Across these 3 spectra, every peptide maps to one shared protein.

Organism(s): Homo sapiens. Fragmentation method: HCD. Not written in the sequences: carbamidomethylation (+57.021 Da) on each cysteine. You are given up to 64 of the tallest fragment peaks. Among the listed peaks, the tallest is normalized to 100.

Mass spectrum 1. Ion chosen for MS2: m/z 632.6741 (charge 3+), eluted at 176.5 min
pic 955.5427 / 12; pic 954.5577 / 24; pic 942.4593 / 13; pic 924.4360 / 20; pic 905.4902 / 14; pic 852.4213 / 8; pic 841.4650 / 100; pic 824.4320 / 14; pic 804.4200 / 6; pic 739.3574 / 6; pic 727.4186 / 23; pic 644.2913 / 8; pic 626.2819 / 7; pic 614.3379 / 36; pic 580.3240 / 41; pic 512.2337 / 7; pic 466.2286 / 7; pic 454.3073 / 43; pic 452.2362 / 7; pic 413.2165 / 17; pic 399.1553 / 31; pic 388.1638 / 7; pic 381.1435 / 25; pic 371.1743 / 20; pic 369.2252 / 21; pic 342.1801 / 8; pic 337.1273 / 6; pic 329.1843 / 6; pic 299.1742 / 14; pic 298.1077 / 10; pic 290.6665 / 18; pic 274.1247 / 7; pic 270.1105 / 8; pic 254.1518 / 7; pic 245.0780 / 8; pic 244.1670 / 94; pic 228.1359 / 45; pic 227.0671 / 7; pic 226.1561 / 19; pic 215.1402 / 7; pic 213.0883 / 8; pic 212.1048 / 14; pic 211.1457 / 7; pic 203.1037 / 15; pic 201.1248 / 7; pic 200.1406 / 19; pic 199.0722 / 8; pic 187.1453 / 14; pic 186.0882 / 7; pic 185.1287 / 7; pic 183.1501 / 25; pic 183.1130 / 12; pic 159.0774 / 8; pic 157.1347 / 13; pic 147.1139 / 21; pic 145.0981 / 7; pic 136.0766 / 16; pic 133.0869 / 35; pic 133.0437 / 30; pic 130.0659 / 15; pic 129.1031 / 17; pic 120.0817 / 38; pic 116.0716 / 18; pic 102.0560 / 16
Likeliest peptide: EDATLNLNAINLCPLPK
Match confidence: very high
Identified fragments:
y7 841.4650
y2 244.1670
internal LN 228.1359
y4 454.3073
y5 614.3379
b4-H2O 399.1553
imm. C(cam) 133.0437
internal PL-CO 183.1501
y8 954.5577
y6 727.4186
y1 147.1139
internal LCP 371.1743
internal LN-CO 200.1406
y2-H2O 226.1561
y1-H2O 129.1031
internal NLNA 413.2165
a1 102.0560
y7-NH3 824.4320
internal LNA 299.1742
internal TL-CO 187.1453
b9 942.4593
internal AI-CO 157.1347
b3-H2O 298.1077
internal NLN 342.1801
b2 245.0780
b6 644.2913
b5-H2O 512.2337
internal LC 274.1247
internal NA 186.0882
b6-H2O 626.2819
internal PL 211.1457
internal AI 185.1287
internal TL 215.1402
b2-H2O 227.0671
internal TLN 329.1843

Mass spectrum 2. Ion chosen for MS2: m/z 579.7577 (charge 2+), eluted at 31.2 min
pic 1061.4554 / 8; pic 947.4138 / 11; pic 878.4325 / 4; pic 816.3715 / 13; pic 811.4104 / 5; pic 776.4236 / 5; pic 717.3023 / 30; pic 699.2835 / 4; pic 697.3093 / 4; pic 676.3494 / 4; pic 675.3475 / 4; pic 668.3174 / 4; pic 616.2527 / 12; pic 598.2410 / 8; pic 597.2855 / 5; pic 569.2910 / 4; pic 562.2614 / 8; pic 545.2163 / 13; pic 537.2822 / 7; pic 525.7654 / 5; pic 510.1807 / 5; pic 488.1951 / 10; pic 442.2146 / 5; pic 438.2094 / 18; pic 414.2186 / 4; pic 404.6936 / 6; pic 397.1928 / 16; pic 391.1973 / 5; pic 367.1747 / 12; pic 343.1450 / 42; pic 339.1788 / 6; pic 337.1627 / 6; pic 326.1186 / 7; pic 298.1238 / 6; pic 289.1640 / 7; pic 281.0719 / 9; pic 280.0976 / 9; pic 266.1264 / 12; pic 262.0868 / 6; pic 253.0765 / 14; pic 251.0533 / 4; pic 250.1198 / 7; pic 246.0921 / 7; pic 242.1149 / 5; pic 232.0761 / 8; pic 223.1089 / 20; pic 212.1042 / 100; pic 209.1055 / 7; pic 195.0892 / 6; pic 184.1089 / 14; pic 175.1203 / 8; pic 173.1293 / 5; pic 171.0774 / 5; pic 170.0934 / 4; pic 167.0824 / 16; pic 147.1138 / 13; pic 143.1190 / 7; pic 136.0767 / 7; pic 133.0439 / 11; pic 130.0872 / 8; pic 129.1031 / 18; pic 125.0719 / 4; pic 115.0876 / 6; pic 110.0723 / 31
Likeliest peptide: PNMVTAGHACT
Match confidence: very high
Identified fragments:
b2 212.1042
b3 343.1450
imm. H 110.0723
y7 717.3023
a2 184.1089
y5 545.2163
y8 816.3715
y6 616.2527
internal AGH 266.1264
internal TAGH 367.1747
imm. C(cam) 133.0439
y9 947.4138
y4 488.1951
y2 280.0976
y6-H2O 598.2410
internal AC 232.0761
y10 1061.4554
b3-NH3 326.1186
internal HA 209.1055
internal NM 246.0921
b8^2 404.6936
internal GH 195.0892
internal AGHA 337.1627
y2-H2O 262.0868
b4 442.2146
a4 414.2186

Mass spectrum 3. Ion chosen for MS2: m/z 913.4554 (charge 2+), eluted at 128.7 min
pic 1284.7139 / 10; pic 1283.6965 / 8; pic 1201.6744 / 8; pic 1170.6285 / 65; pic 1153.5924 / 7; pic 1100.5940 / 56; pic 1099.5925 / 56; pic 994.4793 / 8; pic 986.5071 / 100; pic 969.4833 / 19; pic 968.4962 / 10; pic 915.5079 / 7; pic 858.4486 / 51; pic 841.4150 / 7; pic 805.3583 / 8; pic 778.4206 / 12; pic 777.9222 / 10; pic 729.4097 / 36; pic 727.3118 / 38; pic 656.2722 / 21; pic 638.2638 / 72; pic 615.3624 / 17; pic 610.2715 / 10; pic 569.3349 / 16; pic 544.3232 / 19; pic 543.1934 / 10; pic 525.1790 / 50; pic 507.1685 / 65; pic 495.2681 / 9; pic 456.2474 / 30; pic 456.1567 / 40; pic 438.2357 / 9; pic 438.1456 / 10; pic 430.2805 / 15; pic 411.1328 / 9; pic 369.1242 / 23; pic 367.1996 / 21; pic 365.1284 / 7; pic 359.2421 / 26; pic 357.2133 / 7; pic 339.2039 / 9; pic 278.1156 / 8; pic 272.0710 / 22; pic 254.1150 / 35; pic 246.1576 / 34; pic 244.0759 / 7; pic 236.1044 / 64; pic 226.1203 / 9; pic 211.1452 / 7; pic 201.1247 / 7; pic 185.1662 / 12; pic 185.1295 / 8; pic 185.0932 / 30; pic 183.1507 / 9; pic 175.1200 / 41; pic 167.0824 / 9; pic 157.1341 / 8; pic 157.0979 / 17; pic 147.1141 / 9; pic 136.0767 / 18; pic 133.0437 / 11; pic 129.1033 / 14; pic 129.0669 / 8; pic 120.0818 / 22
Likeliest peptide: [Gln->pyro-Glu]-QCPSSLAIQENANALAR
Match confidence: very high
Identified fragments:
y9 986.5071
b6-H2O 638.2638
y11 1170.6285
y10 iso1 1100.5940
y10 1099.5925
y8 858.4486
b5-H2O 525.1790
y1 175.1200
b4 456.1567
b7 727.3118
y7 729.4097
y2 246.1576
internal PS 185.0932
internal PSSLA 456.2474
y3 359.2421
b3 369.1242
b2 272.0710
b6 656.2722
y9-NH3 969.4833
y5 544.3232
internal PS-CO 157.0979
y6 615.3624
internal PSSLAI 569.3349
y4 430.2805
y15^2 iso1 778.4206
imm. C(cam) 133.0437
y15^2 777.9222
b5 543.1934
b4-H2O 438.1456
y9-H2O 968.4962
internal PS-H2O 167.0824
internal LA-CO 157.1341
internal LA 185.1295
internal SL 201.1247
a2 244.0759
y11-NH3 1153.5924
y8-NH3 841.4150

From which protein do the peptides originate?
Fructose-bisphosphate aldolase B (ALDOB, P05062).

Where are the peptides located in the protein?
QCPSSLAIQENANALAR (157-173), PNMVTAGHACT (231-241), EDATLNLNAINLCPLPK (278-294).

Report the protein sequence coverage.
12% (45 of 364 residues).